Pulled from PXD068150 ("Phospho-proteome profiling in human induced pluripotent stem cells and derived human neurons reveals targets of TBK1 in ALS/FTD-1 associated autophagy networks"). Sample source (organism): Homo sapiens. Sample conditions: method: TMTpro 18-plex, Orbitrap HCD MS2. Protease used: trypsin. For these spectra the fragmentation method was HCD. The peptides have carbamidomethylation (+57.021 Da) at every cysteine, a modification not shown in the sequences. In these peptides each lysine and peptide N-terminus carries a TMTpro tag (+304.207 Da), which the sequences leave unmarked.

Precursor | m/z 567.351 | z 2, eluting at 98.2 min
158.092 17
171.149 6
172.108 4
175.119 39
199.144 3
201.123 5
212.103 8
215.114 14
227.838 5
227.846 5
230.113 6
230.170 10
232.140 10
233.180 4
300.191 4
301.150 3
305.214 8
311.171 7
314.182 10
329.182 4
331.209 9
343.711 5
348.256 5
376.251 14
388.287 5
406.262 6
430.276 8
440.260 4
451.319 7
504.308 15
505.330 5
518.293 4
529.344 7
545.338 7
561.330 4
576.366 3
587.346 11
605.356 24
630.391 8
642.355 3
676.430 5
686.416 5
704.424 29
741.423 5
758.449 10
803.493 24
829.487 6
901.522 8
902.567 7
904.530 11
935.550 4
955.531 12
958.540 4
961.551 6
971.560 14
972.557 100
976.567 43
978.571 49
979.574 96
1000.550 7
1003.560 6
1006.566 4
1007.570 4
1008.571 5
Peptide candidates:
- AQTVVVGR (confidence 0.99)
PTMs: only the fixed ones
Formula: C43[13C]7H89N13[15N]2O14
Explained intensity: 38%
Bond coverage: 7 of 7
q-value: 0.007
Species: Homo sapiens
Precursor neutral mass: 1132.687 Da
Termini: one end was not made by the enzyme
Residues whose order the peaks leave open: none
Fragment assignments: {"y_1-NH3": 158.092, "y_1": 175.119, "y_2-NH3": 215.114, "y_2": 232.140, "int. TVV": 300.191, "cleaved tag": 305.214, "int. QTV-H2O": 311.171, "y_3-NH3": 314.182, "int. QTV": 329.182, "y_3": 331.209, "a_1": 348.256, "b_1": 376.251, "y_4": 430.276, "b_2": 504.308, "y_5": 529.344, "b_3-H2O": 587.346, "b_3": 605.356, "y_6": 630.391, "a_4": 676.430, "b_4-H2O": 686.416, "b_4": 704.424, "y_7-NH3": 741.423, "y_7": 758.449, "b_5": 803.493, "b_6": 902.567}